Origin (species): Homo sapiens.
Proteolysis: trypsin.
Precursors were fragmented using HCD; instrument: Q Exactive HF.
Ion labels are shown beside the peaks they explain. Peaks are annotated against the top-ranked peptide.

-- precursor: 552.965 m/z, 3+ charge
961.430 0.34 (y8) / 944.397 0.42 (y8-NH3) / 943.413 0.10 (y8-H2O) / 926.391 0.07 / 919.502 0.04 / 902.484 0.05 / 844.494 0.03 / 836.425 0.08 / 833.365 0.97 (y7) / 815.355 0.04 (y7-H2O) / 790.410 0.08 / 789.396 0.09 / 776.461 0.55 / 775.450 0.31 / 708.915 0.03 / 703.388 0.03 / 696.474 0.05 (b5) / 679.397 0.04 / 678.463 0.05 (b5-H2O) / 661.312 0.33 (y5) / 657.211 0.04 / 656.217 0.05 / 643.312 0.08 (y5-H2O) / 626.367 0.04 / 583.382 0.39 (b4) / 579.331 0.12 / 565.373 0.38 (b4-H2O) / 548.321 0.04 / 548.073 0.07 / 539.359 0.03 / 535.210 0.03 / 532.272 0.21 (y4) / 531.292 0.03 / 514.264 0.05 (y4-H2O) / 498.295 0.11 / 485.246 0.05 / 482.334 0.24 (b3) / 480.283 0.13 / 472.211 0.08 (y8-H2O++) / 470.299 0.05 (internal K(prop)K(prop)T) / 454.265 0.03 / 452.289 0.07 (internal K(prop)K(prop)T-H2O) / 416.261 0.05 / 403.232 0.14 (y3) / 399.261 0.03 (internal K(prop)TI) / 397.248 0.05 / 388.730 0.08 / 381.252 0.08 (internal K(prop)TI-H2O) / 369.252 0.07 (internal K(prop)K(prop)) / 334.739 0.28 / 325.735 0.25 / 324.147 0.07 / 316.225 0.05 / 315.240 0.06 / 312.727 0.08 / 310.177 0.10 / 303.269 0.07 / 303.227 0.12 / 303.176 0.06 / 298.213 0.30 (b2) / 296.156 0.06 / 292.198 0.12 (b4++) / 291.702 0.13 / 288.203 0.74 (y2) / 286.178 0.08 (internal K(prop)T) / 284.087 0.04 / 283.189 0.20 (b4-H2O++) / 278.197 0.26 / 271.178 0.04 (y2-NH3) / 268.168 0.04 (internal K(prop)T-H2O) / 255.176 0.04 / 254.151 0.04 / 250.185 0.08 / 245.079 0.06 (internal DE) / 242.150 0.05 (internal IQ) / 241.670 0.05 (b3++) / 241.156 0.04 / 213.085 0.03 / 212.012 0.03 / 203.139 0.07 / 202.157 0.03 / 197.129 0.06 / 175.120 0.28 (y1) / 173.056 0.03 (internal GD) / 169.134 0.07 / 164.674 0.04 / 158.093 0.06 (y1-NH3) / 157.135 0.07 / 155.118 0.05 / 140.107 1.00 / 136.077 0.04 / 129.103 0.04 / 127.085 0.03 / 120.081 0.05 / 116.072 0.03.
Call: IK(prop)K(prop)TIQGDEEDLR (confidence 0.90)
Molecular formula: C71H121N19O26
Theoretical neutral mass: 1655.8730 Da
Intensity explained: 52%
Backbone bonds with an ion: 10 of 12
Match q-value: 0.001
Taxon: Homo sapiens
Order not fixed by the main ion series: I1-K2, G7-D8